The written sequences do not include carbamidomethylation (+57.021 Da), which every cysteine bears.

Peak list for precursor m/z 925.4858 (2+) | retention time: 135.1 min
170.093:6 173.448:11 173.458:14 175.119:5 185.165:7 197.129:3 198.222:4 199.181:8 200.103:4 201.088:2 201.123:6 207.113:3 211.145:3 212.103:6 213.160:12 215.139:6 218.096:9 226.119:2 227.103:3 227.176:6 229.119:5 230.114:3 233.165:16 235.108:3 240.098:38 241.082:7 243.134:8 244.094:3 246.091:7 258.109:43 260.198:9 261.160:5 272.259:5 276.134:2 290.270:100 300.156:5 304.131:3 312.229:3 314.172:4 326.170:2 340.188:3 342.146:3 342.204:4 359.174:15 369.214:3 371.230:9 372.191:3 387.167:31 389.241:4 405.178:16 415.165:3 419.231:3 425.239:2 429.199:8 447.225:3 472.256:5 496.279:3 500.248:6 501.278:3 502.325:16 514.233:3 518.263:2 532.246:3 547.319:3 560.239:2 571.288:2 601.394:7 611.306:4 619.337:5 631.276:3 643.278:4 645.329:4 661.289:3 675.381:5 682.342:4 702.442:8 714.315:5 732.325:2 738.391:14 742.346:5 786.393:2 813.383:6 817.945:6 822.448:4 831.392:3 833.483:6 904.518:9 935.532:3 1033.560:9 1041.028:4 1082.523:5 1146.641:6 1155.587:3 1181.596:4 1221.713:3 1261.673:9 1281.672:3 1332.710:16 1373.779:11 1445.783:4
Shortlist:
1. EQFIADLEAMTVLELK (secure, 99%)
Modified residues: none
Molecular formula: C83H136N18O27S
Theoretical neutral mass: 1848.9543 Da
Precursor error: +1.5 ppm
Backbone bonds with an ion: 13 of 15
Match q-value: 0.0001
From protein: Large ribosomal subunit protein bL12 (rplL, Q8RHI5)
Residues: 6-21
Neutral mass: 1848.957 Da
Annotated peaks: [(230.114, "a2"), (240.098, "b2-H2O"), (241.082, "b2-NH3"), (258.109, "b2"), (260.198, "y2"), (300.156, "IAD internal"), (304.131, "AMT internal"), (314.172, "LEA internal"), (342.204, "VLE internal"), (371.230, "y3-H2O"), (387.167, "b3-H2O"), (389.241, "y3"), (405.178, "b3"), (429.199, "ADLE internal"), (447.225, "FIAD internal"), (500.248, "b4-H2O"), (502.325, "y4"), (518.263, "b4"), (571.288, "b5-H2O"), (601.394, "y5"), (702.442, "y6"), (833.483, "y7"), (904.518, "y8"), (1033.560, "y9"), (1146.641, "y10"), (1261.673, "y11"), (1332.710, "y12"), (1445.783, "y13")]

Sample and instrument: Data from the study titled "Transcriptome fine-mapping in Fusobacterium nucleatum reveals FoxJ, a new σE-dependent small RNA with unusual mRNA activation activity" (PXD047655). The sample was obtained from Fusobacterium nucleatum subsp. nucleatum ATCC 23726. The protease here was trypsin. Instrument used: Orbitrap Fusion. Fragmentation used: HCD.